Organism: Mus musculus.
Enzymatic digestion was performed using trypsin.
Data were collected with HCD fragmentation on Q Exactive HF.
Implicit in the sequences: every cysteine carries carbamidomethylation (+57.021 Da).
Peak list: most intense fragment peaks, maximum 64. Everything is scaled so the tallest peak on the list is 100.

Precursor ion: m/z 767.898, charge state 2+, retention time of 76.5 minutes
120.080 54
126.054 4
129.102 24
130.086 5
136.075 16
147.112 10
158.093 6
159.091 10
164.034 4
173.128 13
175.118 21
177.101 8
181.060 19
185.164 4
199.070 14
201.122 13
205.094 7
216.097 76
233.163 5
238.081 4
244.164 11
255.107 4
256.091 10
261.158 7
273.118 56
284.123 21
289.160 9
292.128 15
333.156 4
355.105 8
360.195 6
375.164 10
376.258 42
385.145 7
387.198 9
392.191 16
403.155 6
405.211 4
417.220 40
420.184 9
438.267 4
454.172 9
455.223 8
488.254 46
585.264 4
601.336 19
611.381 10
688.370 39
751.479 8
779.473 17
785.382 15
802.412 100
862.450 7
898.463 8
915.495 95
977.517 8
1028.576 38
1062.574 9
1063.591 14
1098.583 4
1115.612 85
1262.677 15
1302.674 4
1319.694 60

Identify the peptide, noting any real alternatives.
#1 SQGFSLLNSLAGANR, 99%

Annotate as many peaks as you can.
120.080 F immonium, 158.093 y1-NH3, 173.128 int. SL-CO, 175.118 y1, 177.101 int. GF-CO, 199.070 b2-NH3, 201.122 int. SL, 205.094 int. GF, 216.097 b2, 255.107 b3-H2O, 256.091 b3-NH3, 273.118 b3, 289.160 y2, 292.128 int. GFS, 333.156 int. QGF, 360.195 y3, 392.191 a4, 403.155 b4-NH3, 405.211 int. GFSL, 417.220 y4, 420.184 b4, 488.254 y5, 601.336 y6, 688.370 y7, 785.382 y8-NH3, 802.412 y8, 898.463 y9-NH3, 915.495 y9, 1028.576 y10, 1098.583 y11-NH3, 1115.612 y11, 1262.677 y12, 1302.674 y13-NH3, 1319.694 y13

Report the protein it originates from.
Alpha- and gamma-adaptin-binding protein p34 (Aagab, Q8R2R3), residues 181 to 195.

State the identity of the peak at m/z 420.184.
That's b4 at m/z 420.184, in other words the first 4 residues (SQGF), charge 1+.

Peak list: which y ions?
y1, y2, y3, y4, y5, y6, y7, y8, y9, y10, y11, y12 and y13.